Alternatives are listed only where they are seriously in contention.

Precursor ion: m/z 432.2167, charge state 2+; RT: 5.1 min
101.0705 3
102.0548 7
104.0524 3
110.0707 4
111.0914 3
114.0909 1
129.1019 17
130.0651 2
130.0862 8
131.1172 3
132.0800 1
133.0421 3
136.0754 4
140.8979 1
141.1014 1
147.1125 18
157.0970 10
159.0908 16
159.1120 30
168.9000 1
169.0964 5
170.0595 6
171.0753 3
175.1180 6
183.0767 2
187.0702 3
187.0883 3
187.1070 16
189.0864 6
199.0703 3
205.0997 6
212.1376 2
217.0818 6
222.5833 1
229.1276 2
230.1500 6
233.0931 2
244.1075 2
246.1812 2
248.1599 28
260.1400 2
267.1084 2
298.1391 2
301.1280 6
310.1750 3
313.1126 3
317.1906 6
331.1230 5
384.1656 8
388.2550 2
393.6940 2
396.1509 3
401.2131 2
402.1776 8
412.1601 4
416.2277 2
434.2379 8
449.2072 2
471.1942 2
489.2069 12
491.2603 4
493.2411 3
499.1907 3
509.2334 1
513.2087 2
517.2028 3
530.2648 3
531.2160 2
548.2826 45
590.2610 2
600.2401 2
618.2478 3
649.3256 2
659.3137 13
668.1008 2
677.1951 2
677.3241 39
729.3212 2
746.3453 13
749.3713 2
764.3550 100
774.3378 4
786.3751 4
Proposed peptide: VSEGGWTK (secure, 99%)
Modified residues: none
Elemental formula: C38H58N10O13
Precursor error: +0.4 ppm
Intensity explained: 71%
Bonds covered: 7 of 7
Observed mass: 862.419 Da
Residues whose order the peaks leave open: none
Annotation:
102.0548,immonium E
129.1019,y1-18
130.0862,y1-17
147.1125,y1
159.0908,immonium W
159.1120,a2
169.0964,b2-18
187.0702,internal-EG
187.1070,b2
189.0864,internal-SE-28
199.0703,internal-SE-18
217.0818,internal-SE
230.1500,y2-18
244.1075,internal-GW
248.1599,y2
298.1391,b3-18
301.1280,internal-GGW
331.1230,internal-SEGG
402.1776,internal-GGWT
416.2277,y3-18
434.2379,y3
491.2603,y4
548.2826,y5
659.3137,y6-18
677.3241,y6
746.3453,y7-18
764.3550,y7

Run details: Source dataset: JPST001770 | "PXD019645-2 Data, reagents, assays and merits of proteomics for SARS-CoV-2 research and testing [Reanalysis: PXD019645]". The protease here was trypsin. Tandem mass spectra were obtained on Orbitrap Fusion Lumos.